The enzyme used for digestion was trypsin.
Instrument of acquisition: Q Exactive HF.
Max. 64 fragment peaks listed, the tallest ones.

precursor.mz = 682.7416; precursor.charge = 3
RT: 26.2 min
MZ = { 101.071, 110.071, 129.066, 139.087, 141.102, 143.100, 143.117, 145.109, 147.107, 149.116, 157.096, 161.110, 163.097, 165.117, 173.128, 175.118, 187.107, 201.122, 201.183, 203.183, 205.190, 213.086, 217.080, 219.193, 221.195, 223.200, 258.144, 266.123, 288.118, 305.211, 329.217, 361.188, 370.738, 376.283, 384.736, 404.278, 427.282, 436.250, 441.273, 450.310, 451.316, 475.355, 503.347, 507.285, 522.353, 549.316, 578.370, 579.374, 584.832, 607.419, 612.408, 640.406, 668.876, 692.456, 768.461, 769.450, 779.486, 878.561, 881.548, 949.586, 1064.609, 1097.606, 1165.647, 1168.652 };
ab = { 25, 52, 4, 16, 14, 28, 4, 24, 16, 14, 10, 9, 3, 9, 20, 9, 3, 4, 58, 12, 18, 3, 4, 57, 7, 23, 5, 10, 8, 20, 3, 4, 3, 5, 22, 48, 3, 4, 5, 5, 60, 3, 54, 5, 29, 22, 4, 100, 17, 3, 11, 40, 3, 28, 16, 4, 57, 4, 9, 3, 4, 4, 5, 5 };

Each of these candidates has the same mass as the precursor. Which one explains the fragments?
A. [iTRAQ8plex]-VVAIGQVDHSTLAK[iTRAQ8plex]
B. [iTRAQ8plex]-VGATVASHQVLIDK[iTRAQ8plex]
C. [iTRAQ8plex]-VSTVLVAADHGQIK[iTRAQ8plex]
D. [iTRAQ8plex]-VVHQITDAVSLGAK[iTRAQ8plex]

Which one? D, [iTRAQ8plex]-VVHQITDAVSLGAK[iTRAQ8plex]. Compare the matched b and y ions: 4 for A, 2 for B, 3 for C and 19 for D.

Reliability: 0.99
Identified fragments: Q immonium = 101.071 | H immonium = 110.071 | int. GA = 129.066 | int. SL-28 = 173.128 | int. VS = 187.107 | int. SL = 201.122 | int. TD = 217.080 | int. AVS = 258.144 | int. HQ = 266.123 | int. TDA = 288.118 | cleaved tag = 305.211 | a1 = 376.283 | b4^2 = 384.736 | b1 = 404.278 | b5^2 = 441.273 | y1 = 451.316 | a2 = 475.355 | b2 = 503.347 | y2 = 522.353 | b7^2 = 549.316 | y3 = 579.374 | b8^2 = 584.832 | a3 = 612.408 | b3 = 640.406 | b10-18^2 = 668.876 | y4 = 692.456 | b4 = 768.461 | y5 = 779.486 | y6 = 878.561 | b5 = 881.548 | y7 = 949.586 | y8 = 1064.609 | b7 = 1097.606 | b8 = 1168.652